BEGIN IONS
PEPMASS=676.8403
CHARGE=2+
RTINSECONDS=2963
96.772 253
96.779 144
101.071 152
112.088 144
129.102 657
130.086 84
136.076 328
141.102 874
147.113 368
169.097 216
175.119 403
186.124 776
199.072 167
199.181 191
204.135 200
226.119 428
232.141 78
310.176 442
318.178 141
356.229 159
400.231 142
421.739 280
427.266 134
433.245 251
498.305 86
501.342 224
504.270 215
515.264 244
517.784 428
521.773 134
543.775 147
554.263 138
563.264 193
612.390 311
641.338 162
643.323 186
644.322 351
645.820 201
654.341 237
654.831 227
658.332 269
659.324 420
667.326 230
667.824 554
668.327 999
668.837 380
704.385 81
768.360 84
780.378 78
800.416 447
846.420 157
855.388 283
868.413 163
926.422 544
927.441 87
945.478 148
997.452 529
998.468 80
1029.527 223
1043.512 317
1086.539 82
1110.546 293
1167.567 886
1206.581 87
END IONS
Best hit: K(+57.02)GLAASSQNEYK
Chance of being right: 50%
Not ruled out: (+57.02)-KGLAASSQNEYK - 40%
Positional isomers that this scan does not fully resolve.
Observed mass: 1351.666 Da
Ions assigned for the first candidate: 147.113 (y1+), 310.176 (y2+), 768.360 (y6+), 855.388 (y7+), 926.422 (y8+), 997.452 (y9+), 1110.546 (y10+), 1167.567 (y11+), 356.229 (b3+), 427.266 (b4+), 498.305 (b5+), 1043.512 (b10+), 1206.581 (b11+), 129.102 (y1-H2O+), 130.086 (y1-NH3+), 226.119 (b2-NH3+), 668.327 (precursor-NH3++), 101.071 (imm(Q)), 136.076 (imm(Y))

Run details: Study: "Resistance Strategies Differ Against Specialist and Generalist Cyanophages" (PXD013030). The sample: organism: Synechococcus; treatment: cyanophage infection. Protease: trypsin. Which instrument and fragmentation? Q Exactive and HCD.